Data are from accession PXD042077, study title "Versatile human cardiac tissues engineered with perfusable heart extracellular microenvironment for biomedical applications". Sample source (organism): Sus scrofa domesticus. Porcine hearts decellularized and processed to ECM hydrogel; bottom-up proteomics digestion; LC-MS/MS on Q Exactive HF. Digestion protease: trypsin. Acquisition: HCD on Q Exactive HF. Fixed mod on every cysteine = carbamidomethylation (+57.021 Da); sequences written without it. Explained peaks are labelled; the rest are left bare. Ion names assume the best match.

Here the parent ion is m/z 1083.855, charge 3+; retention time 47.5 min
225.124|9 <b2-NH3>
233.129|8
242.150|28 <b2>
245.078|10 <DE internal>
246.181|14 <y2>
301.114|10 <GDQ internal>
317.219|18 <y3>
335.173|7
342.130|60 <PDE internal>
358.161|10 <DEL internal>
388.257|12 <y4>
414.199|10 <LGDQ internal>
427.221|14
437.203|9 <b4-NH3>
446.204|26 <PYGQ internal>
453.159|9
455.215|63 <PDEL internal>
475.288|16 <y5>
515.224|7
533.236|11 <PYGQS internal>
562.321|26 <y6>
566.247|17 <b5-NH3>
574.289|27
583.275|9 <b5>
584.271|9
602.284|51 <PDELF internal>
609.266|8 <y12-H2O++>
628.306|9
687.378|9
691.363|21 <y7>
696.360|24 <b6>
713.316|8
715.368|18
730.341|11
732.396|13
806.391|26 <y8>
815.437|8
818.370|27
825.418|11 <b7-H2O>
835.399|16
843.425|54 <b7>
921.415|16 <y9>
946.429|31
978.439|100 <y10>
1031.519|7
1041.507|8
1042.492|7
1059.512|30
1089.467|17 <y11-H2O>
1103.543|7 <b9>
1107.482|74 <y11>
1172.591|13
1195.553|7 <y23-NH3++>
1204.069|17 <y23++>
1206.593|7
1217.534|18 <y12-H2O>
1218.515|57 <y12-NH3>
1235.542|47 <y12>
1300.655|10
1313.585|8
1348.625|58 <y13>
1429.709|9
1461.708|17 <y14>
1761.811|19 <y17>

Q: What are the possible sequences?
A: LQPDELFPYGQSLGDQLLQEGDDESSAAVK
Certainty: secure, 99%

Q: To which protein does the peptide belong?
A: Nidogen-2 (NID2, A0A8D1KR58), residues 29 to 58 (shared; other genes: 2).

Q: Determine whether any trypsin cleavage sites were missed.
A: None present.

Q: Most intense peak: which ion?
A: Ion y10 is the peak at m/z 978.439: the last 10 residues (GDDESSAAVK), charge 1+.

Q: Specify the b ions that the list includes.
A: b2, b5, b6, b7 and b9.